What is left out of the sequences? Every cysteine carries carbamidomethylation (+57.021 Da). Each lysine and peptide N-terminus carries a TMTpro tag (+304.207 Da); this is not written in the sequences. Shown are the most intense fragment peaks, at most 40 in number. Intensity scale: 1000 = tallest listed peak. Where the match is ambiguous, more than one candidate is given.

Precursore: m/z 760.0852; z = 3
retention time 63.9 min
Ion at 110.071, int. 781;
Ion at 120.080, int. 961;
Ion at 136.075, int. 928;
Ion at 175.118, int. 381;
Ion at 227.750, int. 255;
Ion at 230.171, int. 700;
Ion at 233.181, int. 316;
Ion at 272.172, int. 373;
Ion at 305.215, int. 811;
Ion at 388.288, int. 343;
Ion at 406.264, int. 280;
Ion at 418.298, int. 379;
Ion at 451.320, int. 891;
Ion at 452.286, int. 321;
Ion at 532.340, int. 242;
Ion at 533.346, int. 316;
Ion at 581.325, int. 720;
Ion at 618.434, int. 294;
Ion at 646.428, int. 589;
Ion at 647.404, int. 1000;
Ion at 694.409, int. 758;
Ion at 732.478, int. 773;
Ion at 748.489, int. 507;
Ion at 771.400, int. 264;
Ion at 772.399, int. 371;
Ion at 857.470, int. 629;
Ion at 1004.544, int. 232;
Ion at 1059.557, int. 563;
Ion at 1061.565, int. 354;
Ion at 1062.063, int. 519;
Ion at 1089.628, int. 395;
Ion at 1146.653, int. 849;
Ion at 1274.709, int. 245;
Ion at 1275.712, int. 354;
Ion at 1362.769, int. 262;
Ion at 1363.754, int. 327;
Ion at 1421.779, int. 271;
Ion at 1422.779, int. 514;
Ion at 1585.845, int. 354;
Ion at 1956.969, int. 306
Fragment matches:
| m/z | ion |
|---|---|
| 175.118 | y1+ +R |
| 272.172 | y2+ +P |
| 1089.628 | y7+ |
| 1146.653 | y8+ +G |
| 1274.709 | y9+ +Q |
| 1421.779 | y10+ +F |
| 452.286 | b1+ +F |
| 581.325 | b2+ +E |
| 694.409 | b3+ +L |
| 857.470 | b4+ +Y |
| 1004.544 | b5+ +F |
| 120.080 | imm. F |
| 136.075 | imm. Y |
| 305.215 | tag ion |
| 1275.712 | y9+ isotope |
Proposed peptide: FELYFQGPSSNKPR (prob. 99%)
PTMs: only the fixed ones
Chemical formula: C93[13C]14H162N22[15N]4O28
Error: -2.9 ppm
Intensity explained: 42%
Protein: DNA replication licensing factor MCM7 (MCM7, P33993)
Location: 134-147
Observed mass: 2277.234 Da
Residues the ladder does not order: P8-K12

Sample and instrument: Taxon: Homo sapiens. Sample details: material: cells. Protein digestion was performed with trypsin. Precursors were fragmented using HCD.